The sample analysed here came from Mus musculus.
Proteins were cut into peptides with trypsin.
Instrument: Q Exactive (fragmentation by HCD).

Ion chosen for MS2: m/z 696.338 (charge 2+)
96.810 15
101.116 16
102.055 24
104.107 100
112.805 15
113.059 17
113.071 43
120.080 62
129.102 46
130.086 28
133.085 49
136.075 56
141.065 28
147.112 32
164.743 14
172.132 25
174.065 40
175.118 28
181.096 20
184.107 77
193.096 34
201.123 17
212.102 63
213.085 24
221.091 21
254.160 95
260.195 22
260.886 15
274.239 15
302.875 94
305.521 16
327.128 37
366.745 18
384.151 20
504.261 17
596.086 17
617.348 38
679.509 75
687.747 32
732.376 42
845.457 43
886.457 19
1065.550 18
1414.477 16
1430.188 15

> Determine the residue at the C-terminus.
Lysine, symbol K.

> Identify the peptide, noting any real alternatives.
{"[Delta:H(2)C(2)]-NADGYIDLDELK": 0.90}

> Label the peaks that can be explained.
102.06 -> Imm-E, 113.07 -> a1, 129.10 -> y1-H2O, 130.09 -> y1-NH3, 136.08 -> Imm-Y, 141.07 -> b1, 147.11 -> y1, 184.11 -> a2, 212.10 -> b2, 260.20 -> y2, 327.13 -> b3, 384.15 -> b4, 504.26 -> y4, 617.35 -> y5, 732.38 -> y6, 845.46 -> y7, 1065.55 -> y9

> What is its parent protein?
Troponin C, slow skeletal and cardiac muscles (Tnnc1, P19123), residues 107 to 118.